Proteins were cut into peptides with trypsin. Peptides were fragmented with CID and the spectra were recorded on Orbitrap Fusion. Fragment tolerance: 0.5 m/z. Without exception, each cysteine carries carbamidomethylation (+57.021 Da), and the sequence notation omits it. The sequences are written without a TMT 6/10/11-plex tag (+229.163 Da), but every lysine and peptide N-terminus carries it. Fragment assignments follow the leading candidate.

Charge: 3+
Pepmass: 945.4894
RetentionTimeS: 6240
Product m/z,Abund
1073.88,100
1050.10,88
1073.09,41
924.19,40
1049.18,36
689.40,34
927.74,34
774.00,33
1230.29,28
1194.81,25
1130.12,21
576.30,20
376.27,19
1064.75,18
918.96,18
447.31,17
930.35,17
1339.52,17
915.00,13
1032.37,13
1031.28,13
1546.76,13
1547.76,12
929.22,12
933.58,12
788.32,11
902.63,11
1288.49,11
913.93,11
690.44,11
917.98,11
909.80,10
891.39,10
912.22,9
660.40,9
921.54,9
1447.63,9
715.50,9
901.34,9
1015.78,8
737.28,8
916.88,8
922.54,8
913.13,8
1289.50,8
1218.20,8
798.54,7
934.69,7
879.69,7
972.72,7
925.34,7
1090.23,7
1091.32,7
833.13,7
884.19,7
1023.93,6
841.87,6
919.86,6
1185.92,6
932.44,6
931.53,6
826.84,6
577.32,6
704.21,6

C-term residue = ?
Lysine, symbol K.

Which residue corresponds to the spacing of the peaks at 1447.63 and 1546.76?
A difference of 99.13 is observed; it matches valine (V), residue mass 99.07.

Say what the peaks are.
[(376.27, "y1"), (447.31, "y2"), (576.30, "y3"), (689.40, "y4"), (660.40, "b9^2+"), (1447.63, "b10"), (1546.76, "b11"), (774.00, "b11^2+"), (902.63, "b13^2+"), (1023.93, "b15^2+"), (1073.88, "b16^2+"), (1130.12, "b17^2+"), (1194.81, "b18^2+"), (1230.29, "b19^2+"), (715.50, "b10-18^2+"), (1064.75, "b16-18^2+"), (577.32, "y3 isotope"), (690.44, "y4 isotope"), (1547.76, "b11 isotope")]

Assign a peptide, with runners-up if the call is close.
MTLEEQEQTQVEQDQVLEAK, probability 99%